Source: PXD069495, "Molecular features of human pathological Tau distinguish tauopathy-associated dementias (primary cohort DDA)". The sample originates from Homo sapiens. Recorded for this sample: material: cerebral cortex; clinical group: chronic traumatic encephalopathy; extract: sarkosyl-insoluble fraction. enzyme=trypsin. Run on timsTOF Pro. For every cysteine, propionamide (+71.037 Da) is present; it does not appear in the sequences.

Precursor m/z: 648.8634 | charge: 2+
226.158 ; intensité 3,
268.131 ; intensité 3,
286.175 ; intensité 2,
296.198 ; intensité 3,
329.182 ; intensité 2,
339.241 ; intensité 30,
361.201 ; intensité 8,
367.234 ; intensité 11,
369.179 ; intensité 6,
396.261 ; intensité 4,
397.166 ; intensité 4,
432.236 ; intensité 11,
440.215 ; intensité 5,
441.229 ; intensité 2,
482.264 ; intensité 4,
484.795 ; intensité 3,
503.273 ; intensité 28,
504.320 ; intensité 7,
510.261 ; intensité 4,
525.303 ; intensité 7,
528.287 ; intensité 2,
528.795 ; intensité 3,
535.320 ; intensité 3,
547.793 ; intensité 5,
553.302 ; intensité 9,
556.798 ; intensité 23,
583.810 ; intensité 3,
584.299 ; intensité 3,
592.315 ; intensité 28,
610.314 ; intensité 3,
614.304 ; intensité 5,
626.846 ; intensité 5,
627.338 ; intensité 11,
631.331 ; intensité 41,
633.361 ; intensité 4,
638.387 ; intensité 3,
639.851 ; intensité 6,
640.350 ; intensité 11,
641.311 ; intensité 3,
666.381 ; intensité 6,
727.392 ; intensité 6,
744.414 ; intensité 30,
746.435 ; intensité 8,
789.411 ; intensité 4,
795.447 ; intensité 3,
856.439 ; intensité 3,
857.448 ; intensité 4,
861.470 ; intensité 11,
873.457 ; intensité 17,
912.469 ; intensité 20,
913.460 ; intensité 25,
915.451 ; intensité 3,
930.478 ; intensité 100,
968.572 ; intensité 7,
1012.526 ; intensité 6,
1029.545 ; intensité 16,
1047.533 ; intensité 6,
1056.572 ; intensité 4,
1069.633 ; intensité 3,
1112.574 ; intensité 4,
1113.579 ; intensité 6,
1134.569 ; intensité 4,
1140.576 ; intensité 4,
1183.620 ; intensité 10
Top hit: LAT(-h2o)VGELQAAWR
Chance of being right: 0.90
PTMs: dehydration on T3
Formula: C59H93N17O16
Calculated mass: 1295.6986 Da
Mass error: +10.5 ppm
Cleavages seen: 10 of 11
Taxon: Homo sapiens
Observed mass: 1295.712 Da
Stretches of unproven order: W11-R12
Assigned peaks: y_8 (930.478) | y_5 (631.331) | a_4 (339.241) | y_6 (744.414) | y_4 (503.273) | y_11²⁺ (592.315) | y_8-NH3 (913.460) | y_10²⁺ (556.798) | y_8-H2O (912.469) | y_7 (873.457) | y_9 (1029.545) | b_4 (367.234) | y_3 (432.236) | p-NH3²⁺ (640.350) | y_11 (1183.620) | b_6 (553.302) | y_2 (361.201) | a_6 (525.303) | y_9-NH3 (1012.526) | y_6-NH3 (727.392) | b_7 (666.381) | p-H2O²⁺ (639.851) | int(T(-h2o)VGE) (369.179) | y_10-H2O²⁺ (547.793) | y_5-NH3 (614.304) | y_10 (1112.574) | a_7 (638.387) | y_7-NH3 (856.439)